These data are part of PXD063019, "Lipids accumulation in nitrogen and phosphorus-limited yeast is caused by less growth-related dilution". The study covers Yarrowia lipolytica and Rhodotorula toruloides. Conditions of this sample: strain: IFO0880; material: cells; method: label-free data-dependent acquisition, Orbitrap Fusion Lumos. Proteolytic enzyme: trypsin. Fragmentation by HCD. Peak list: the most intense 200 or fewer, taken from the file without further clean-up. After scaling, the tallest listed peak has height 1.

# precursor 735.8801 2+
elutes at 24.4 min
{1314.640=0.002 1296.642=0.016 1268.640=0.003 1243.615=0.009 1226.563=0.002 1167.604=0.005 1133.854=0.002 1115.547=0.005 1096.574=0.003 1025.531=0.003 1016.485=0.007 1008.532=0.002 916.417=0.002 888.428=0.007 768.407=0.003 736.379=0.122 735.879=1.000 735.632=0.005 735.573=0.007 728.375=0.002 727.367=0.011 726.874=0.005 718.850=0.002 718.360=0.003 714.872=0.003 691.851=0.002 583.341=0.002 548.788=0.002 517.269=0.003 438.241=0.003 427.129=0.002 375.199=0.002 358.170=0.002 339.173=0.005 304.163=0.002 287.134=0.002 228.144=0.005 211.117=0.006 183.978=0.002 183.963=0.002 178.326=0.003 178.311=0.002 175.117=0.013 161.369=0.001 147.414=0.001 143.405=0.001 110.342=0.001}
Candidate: ARQVQGQWAAAER (prob. 99%)
PTMs: none
Chemical formula: C62H99N23O19
Share of listed intensity explained: 96%
Residues the ladder does not order: A1-R2, G6-Q7
Matched peaks: 735.879 = precursor^2; 736.379 = precursor^2 13C; 1296.642 = b12; 175.117 = y1; 727.367 = precursor-NH3^2; 1243.615 = y11; 1016.485 = y9; 888.428 = y8; 211.117 = b2-NH3; 1115.547 = y10; 726.874 = precursor-H2O^2; 228.144 = b2; 1167.604 = b11; 339.173 = b3-NH3; 1025.531 = b9; 768.407 = b7; 1096.574 = b10; 1268.640 = a12; 438.241 = b4-NH3; 517.269 = y5; 548.788 = b10^2; 583.341 = b5; 304.163 = y2; 375.199 = y3; 358.170 = y3-NH3; 287.134 = y2-NH3; 691.851 = y12-NH3^2